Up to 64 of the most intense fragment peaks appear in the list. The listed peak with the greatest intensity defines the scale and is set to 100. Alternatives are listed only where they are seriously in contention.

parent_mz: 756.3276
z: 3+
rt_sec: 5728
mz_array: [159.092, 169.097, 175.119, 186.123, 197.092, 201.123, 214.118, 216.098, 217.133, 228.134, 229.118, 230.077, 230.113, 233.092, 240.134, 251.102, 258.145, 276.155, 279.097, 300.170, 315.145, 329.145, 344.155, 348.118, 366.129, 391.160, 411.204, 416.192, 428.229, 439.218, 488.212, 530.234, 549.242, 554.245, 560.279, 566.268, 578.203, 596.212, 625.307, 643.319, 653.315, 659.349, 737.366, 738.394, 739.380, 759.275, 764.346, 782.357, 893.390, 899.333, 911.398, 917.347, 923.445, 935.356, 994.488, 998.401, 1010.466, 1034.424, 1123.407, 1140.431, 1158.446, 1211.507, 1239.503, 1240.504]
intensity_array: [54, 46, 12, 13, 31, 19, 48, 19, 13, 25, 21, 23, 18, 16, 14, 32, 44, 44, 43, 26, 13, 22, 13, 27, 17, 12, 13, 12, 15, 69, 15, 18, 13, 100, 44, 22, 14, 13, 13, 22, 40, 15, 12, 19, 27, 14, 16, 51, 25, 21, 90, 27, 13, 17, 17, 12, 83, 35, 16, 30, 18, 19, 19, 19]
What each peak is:
  276.155 y2
  439.218 y3
  554.245 y4
  653.315 y5
  782.357 y6
  911.398 y7
  1010.466 y8
  214.118 b2
  329.145 b3
  1158.446 b11
  258.145 y2-H2O
  764.346 y6-H2O
  893.390 y7-H2O
  197.092 b2-NH3
  1140.431 b11-H2O
  1239.503 b12-H2O
  186.123 a2
  201.123 int. VE-CO
  229.118 int. VE
  230.077 int. ND
  251.102 int. DY-CO
  279.097 int. DY
  1240.504 b12-H2O M+1
Leading candidate: VNDGPFADFNGVVEEVDYEK, carrying an aluminium ion in place of three protons (+23.958 Da) at an undetermined site
ID confidence: very likely, 90%
Neutral mass: 2265.961 Da

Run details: The protease here was trypsin. The instrument was Q Exactive HF, and the fragmentation method was HCD.